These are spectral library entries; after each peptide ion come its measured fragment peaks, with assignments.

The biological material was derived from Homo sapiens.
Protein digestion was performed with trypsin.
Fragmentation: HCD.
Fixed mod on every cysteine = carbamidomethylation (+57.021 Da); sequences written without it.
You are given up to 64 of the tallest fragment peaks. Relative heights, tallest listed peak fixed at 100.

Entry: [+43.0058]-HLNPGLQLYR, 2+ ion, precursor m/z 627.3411
101.072	6	immonium Q
102.055	4	?
104.053	6	?
110.072	88	immonium H
112.087	5	immonium R-NH3
115.087	11	?
120.081	40	?
129.102	35	?
130.087	8	?
136.076	21	immonium Y
138.066	5	?
143.082	6	?
143.118	4	?
147.113	8	?
153.077	57	a1
155.081	7	internal-PG
158.092	4	y1-NH3
173.129	4	?
175.119	30	y1
178.134	4	?
181.072	79	b1
199.181	5	?
201.123	9	?
215.140	4	?
223.155	33	?
229.118	5	?
242.150	4	internal-LQ
244.165	6	?
249.134	20	?
249.160	7	?
251.150	34	?
254.150	5	?
255.149	4	?
288.202	9	?
294.155	27	b2
338.179	7	y2
346.150	26	?
347.184	29	?
363.176	12	?
365.191	14	?
391.172	32	b3-NH3
396.222	8	internal-PGLQ
408.198	6	b3
423.746	6	y7²⁺
443.267	5	?
450.283	6	?
451.268	7	y3
463.737	4	?
509.308	5	internal-PGLQL
543.323	9	?
579.325	7	y4
597.338	7	?
605.836	5	?
606.328	5	?
692.412	7	y5
749.429	12	y6
829.453	5	y7-NH3
846.482	100	y7
943.500	9	y8-NH3
944.490	5	?
960.523	56	y8
971.482	4	?
1073.609	30	y9
1084.562	5	?
ID confidence: 99%

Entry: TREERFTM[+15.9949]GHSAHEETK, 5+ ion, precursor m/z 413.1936
110.071	51	immonium H
129.102	19	y1-H2O
130.086	16	y1-NH3
136.076	9	?
147.113	21	y1
231.098	9	?
248.160	18	y2
322.158	8	y5²⁺
359.199	13	a3
366.934	12	?
367.184	9	?
379.508	10	?
382.932	28	?
383.180	26	?
387.203	11	b3
389.936	11	?
390.186	9	?
390.531	23	?
393.588	10	?
396.794	10	?
396.997	12	?
400.394	87	parent-CH4SO⁵⁺
400.594	61	parent-CH4SO⁵⁺ iso1
400.793	27	parent-CH4SO⁵⁺ iso2
400.997	12	parent-CH4SO⁵⁺ iso3
401.188	25	y7²⁺
401.695	8	b6-NH3²⁺
403.709	22	?
403.958	19	?
404.795	11	?
407.966	26	?
408.215	100	?
408.465	72	?
409.591	23	parent-H2O⁵⁺
409.792	31	parent-NH3⁵⁺
409.989	18	parent-NH3⁵⁺ iso1
410.190	17	parent-NH3⁵⁺ iso2
410.393	8	parent-NH3⁵⁺ iso3
415.193	9	y11³⁺
415.444	11	?
430.817	25	?
446.742	12	?
447.959	9	?
454.453	11	?
454.961	11	?
460.734	16	b7²⁺
462.660	9	?
468.224	9	?
468.473	9	?
469.725	14	y8²⁺
479.717	10	?
488.916	10	?
498.238	12	y9²⁺
506.247	20	y4
510.241	20	?
510.577	21	?
530.768	11	?
531.275	12	?
562.774	11	b9²⁺
563.268	9	?
605.608	11	b15³⁺
710.338	14	b12²⁺
710.841	15	b12²⁺ iso1
801.395	10	b6-H2O
ID confidence: 99%